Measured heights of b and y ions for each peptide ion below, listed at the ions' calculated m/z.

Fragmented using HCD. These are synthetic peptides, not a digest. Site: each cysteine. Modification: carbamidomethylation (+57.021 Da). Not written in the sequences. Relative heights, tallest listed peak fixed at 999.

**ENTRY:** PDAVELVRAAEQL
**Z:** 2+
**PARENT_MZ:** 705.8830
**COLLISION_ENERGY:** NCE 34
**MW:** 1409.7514
(132.102, 38) "y1"
(213.087, 640) "b2"
(260.160, 54) "y2"
(284.124, 999) "b3"
(383.193, 185) "b4"
(389.203, 9) "y3"
(440.748, 23) "b8²⁺"
(476.267, 34) "b9²⁺"
(511.785, 25) "b10²⁺"
(512.235, 109) "b5"
(531.277, 3) "y5"
(576.306, 43) "b11²⁺"
(625.319, 58) "b6"
(687.378, 165) "y6"
(724.388, 15) "b7"
(786.447, 247) "y7"
(880.489, 48) "b8"
(899.531, 292) "y8"
(951.526, 26) "b9"
(1022.563, 72) "b10"
(1028.573, 652) "y9"
(1127.642, 220) "y10"
(1151.605, 166) "b11"
(1198.679, 260) "y11"
(1279.664, 26) "b12"
(1313.706, 244) "y12"

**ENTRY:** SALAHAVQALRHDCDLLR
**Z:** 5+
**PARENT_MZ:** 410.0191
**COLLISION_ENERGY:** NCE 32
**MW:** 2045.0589
(159.076, 254) "b2"
(175.119, 558) "y1"
(272.160, 15) "b3"
(288.203, 470) "y2"
(338.676, 20) "y5²⁺"
(343.198, 14) "b4"
(401.287, 721) "y3"
(464.719, 65) "y7²⁺"
(466.242, 46) "y11³⁺"
(516.314, 409) "y4"
(522.944, 56) "y13³⁺"
(542.769, 145) "y8²⁺"
(551.294, 13) "b6"
(568.630, 550) "y14³⁺"
(586.962, 40) "b16³⁺"
(592.309, 137) "y15³⁺"
(599.311, 259) "y9²⁺"
(634.830, 595) "y10²⁺"
(650.362, 18) "b7"
(676.345, 333) "y5"
(698.859, 579) "y11²⁺"
(748.394, 465) "y12²⁺"
(783.912, 999) "y13²⁺"
(791.372, 117) "y6"
(852.442, 46) "y14²⁺"
(928.431, 104) "y7"

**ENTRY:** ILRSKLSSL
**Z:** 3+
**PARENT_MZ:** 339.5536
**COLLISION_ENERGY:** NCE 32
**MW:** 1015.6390
(132.102, 999) "y1"
(219.134, 462) "y2"
(227.175, 93) "b2"
(299.705, 198) "b5²⁺"
(356.247, 185) "b6²⁺"
(383.277, 81) "b3"
(395.743, 483) "y7²⁺"
(399.763, 174) "b7²⁺"
(443.279, 149) "b8²⁺"
(452.285, 542) "y8²⁺"
(470.309, 181) "b4"
(598.404, 737) "b5"
(790.478, 189) "y7"

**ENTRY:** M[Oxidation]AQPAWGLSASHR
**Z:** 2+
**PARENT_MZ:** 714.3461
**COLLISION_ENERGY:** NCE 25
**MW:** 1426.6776
(175.119, 108) "y1"
(219.080, 117) "b2"
(347.138, 582) "b3"
(515.228, 39) "b5"
(541.281, 131) "y10²⁺"
(557.279, 59) "y5"
(605.310, 122) "y11²⁺"
(701.308, 55) "b6"
(727.385, 272) "y7"
(913.464, 186) "y8"
(984.501, 110) "y9"
(1081.554, 999) "y10"

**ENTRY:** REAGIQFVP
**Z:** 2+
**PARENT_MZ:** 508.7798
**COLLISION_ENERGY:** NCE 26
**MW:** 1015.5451
(116.071, 612) "y1"
(215.139, 271) "y2"
(328.180, 313) "b6²⁺"
(401.714, 242) "b7²⁺"
(655.352, 649) "b6"
(802.421, 999) "b7"
(901.489, 883) "b8"

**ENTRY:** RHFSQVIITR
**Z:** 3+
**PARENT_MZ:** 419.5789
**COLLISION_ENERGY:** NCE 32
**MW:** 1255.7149
(147.587, 51) "b2²⁺"
(175.119, 357) "y1"
(195.129, 8) "y3²⁺"
(221.121, 101) "b3²⁺"
(251.671, 32) "y4²⁺"
(264.638, 145) "b4²⁺"
(276.167, 227) "y2"
(294.167, 362) "b2"
(328.667, 231) "b5²⁺"
(378.201, 24) "b6²⁺"
(389.251, 752) "y3"
(441.236, 126) "b3"
(502.335, 999) "y4"
(528.268, 239) "b4"
(601.403, 356) "y5"
(656.326, 479) "b5"
(729.462, 76) "y6"
(755.395, 143) "b6"
(816.494, 48) "y7"
(868.479, 14) "b7"
(963.562, 9) "y8"

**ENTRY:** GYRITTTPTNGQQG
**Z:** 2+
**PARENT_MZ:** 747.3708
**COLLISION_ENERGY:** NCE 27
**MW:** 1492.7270
(204.098, 398) "y2"
(377.193, 87) "b3"
(397.214, 117) "b7²⁺"
(490.277, 99) "b4"
(581.796, 81) "b11²⁺"
(591.325, 150) "b5"
(692.373, 195) "b6"
(701.321, 663) "y7"
(709.855, 105) "b13²⁺"
(793.420, 999) "b7"
(802.369, 72) "y8"
(991.521, 200) "b9"
(1105.564, 216) "b10"
(1162.585, 143) "b11"
(1290.644, 437) "b12"

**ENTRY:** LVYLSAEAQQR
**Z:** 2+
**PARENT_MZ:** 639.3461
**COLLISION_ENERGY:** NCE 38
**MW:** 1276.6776
(175.119, 281) "y1"
(213.160, 999) "b2"
(303.178, 80) "y2"
(351.680, 3) "y6²⁺"
(376.223, 189) "b3"
(431.236, 69) "y3"
(489.307, 5) "b4"
(502.273, 311) "y4"
(576.339, 2) "b5"
(631.316, 153) "y5"
(702.353, 215) "y6"
(789.385, 756) "y7"
(902.469, 285) "y8"
(1065.532, 361) "y9"
(1164.601, 23) "y10"

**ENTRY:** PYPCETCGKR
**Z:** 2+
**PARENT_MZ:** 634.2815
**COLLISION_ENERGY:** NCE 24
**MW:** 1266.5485
(175.119, 22) "y1"
(261.123, 185) "b2"
(455.697, 12) "y7²⁺"
(504.223, 999) "y8²⁺"
(585.755, 103) "y9²⁺"
(621.314, 16) "y5"
(647.249, 7) "b5"
(750.356, 12) "y6"
(910.387, 17) "y7"
(1007.440, 447) "y8"
(1093.444, 15) "b9"
(1170.503, 15) "y9"

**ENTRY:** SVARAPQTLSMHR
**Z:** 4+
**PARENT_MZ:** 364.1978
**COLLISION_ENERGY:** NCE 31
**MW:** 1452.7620
(156.593, 27) "y2²⁺"
(175.119, 282) "y1"
(187.108, 114) "b2"
(222.113, 8) "y3²⁺"
(243.145, 7) "b5²⁺"
(258.145, 7) "b3"
(265.629, 66) "y4²⁺"
(312.178, 177) "y2"
(322.171, 26) "y5²⁺"
(423.228, 18) "y11³⁺"
(443.218, 198) "y3"
(485.283, 26) "b5"
(530.250, 999) "y4"
(634.338, 24) "y11²⁺"
(643.334, 234) "y5"
(744.382, 190) "y6"
(872.441, 14) "y7"

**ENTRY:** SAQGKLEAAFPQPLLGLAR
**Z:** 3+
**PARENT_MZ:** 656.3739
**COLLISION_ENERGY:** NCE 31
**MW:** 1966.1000
(159.076, 25) "b2"
(175.119, 46) "y1"
(246.156, 11) "y2"
(287.135, 10) "b3"
(344.156, 16) "b4"
(370.245, 131) "y7²⁺"
(393.211, 27) "b8²⁺"
(416.262, 85) "y4"
(428.730, 36) "b9²⁺"
(434.274, 8) "y8²⁺"
(472.251, 19) "b5"
(482.801, 240) "y9²⁺"
(502.264, 11) "b10²⁺"
(529.346, 88) "y5"
(550.790, 14) "b11²⁺"
(556.335, 41) "y10²⁺"
(642.430, 36) "y6"
(714.378, 32) "b7"
(739.482, 999) "y7"
(785.415, 64) "b8"
(840.993, 13) "y16²⁺"
(856.452, 262) "b9"
(964.594, 316) "y9"
(1003.521, 280) "b10"
(1228.632, 42) "b12"

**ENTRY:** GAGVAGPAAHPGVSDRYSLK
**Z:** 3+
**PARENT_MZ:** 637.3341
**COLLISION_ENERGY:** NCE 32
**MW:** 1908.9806
(129.066, 52) "b2"
(147.113, 32) "y1"
(186.087, 211) "b3"
(285.156, 143) "b4"
(356.193, 69) "b5"
(395.204, 9) "b10²⁺"
(413.214, 25) "b6"
(561.301, 76) "y10²⁺"
(629.831, 116) "y11²⁺"
(665.349, 54) "y12²⁺"
(666.393, 52) "y5"
(700.855, 37) "b16²⁺"
(700.868, 37) "y13²⁺"
(749.394, 354) "y14²⁺"
(777.905, 600) "y15²⁺"
(789.400, 8) "b10"
(813.423, 999) "y16²⁺"
(862.958, 29) "y17²⁺"
(868.452, 27) "y7"
(891.468, 114) "y18²⁺"
(1024.542, 45) "y9"
(1121.595, 459) "y10"
(1258.654, 53) "y11"
(1329.691, 7) "y12"

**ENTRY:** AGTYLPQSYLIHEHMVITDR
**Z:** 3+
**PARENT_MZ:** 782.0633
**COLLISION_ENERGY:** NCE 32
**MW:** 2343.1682
(175.119, 229) "y1"
(230.114, 153) "b3"
(290.146, 26) "y2"
(391.194, 70) "y3"
(393.177, 80) "b4"
(504.278, 80) "y4"
(506.261, 57) "b5"
(569.277, 98) "y9²⁺"
(603.346, 81) "y5"
(625.819, 37) "y10²⁺"
(682.361, 57) "y11²⁺"
(734.387, 102) "y6"
(763.893, 55) "y12²⁺"
(807.409, 201) "y13²⁺"
(871.438, 253) "y14²⁺"
(871.445, 253) "y7"
(919.965, 999) "y15²⁺"
(920.956, 488) "b16²⁺"
(976.507, 81) "y16²⁺"
(977.498, 44) "b17²⁺"
(1000.488, 191) "y8"
(1058.038, 21) "y17²⁺"
(1137.547, 465) "y9"
(1250.631, 189) "y10"
(1363.715, 76) "y11"
(1526.778, 24) "y12"
(1613.810, 57) "y13"

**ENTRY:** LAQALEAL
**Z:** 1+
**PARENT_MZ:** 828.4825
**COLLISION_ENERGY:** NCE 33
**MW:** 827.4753
(132.102, 40) "y1"
(185.128, 403) "b2"
(203.139, 56) "y2"
(313.187, 999) "b3"
(332.182, 23) "y3"
(384.224, 755) "b4"
(445.266, 19) "y4"
(497.308, 136) "b5"
(516.303, 6) "y5"
(626.351, 110) "b6"
(644.361, 10) "y6"
(697.388, 30) "b7"